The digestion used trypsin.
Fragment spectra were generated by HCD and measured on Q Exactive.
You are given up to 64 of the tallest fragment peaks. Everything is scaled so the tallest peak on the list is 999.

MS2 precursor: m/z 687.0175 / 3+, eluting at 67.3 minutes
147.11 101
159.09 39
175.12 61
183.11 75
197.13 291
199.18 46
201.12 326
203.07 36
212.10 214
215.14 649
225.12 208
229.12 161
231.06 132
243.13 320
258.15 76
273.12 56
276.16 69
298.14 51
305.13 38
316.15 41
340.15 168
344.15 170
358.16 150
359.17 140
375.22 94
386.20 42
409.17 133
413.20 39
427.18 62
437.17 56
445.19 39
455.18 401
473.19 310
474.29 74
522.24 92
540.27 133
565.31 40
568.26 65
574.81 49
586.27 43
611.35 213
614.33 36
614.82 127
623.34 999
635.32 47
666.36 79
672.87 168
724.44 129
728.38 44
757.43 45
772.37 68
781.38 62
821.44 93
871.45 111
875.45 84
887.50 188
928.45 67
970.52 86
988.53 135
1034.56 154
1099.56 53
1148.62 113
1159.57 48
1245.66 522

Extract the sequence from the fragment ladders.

Neutral mass 2058.031 Da (precursor m/z 687.0175, 3+).

y ions: C-terminus first, starting mass water plus a proton (19.018):
y1 147.11: +128.09 = K
y2 276.16: +129.05 = E
y3 375.22: +99.06 = V
y4 474.29: +99.07 = V
y5 611.35: +137.06 = H
y6 724.44: +113.09 = L/I
y7 887.50: +163.06 = Y
y8 1034.56: +147.06 = F
y9 1148.62: +114.06 = N
y10 1245.66: +97.04 = P
Difference between MH+ and the last y ion: 813.38 = an unread stretch

The b ladder begins at 1.007 (a proton) and is read from the N-terminus:
b2 243.13: +242.12 = maybe E + L/I, or K + N; order not shown
b3 358.16: +115.03 = D
b4 473.19: +115.03 = D
b5 586.27: +113.08 = L/I

The complement of y 1245.66 lies 228.12 from b 586.27: maybe D + L/I, or E + V; order not shown

Combined: <242.12>DDL<228.12>PNFYLHVVEK. These steps give only the mass of each gap. L stands for leucine or isoleucine, which have the same mass.

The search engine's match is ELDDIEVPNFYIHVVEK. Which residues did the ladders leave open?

242.12 = EL (calculated 242.127)
228.12 = EV (calculated 228.111)
Calculated mass 2058.031 Da; observed 2058.031 Da.

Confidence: 99%
Peak labels:
* 623.34 = y10^2
* 215.14 = a2
* 1245.66 = y10
* 455.18 = b4-H2O
* 201.12 = internal LD-CO
* 243.13 = b2
* 473.19 = b4
* 197.13 = internal VP
* 212.10 = internal PN
* 611.35 = y5
* 225.12 = b2-H2O
* 887.50 = y7
* 344.15 = internal LDD
* 340.15 = b3-H2O
* 672.87 = y11^2
* 229.12 = internal LD
* 1034.56 = y8
* 358.16 = b3
* 359.17 = internal PNF
* 231.06 = internal DD
* 724.44 = y6
* 614.82 = y10-NH3^2
* 1148.62 = y9
* 147.11 = y1
* 375.22 = y3
* 258.15 = y2-H2O
* 474.29 = y4
* 276.16 = y2
* 772.37 = internal PNFYIH
* 568.26 = b5-H2O
* 574.81 = y9^2
* 635.32 = internal PNFYI
* 728.38 = y12-H2O^2
* 586.27 = b5
* 445.19 = a4
* 614.33 = y10-H2O^2
* 203.07 = internal DD-CO
Likely interfering peptide: ASNILEDLETLR (2+, m/z 687.37): y1 175.12, b3 273.12, b4 386.20, y7 875.45, y8 988.53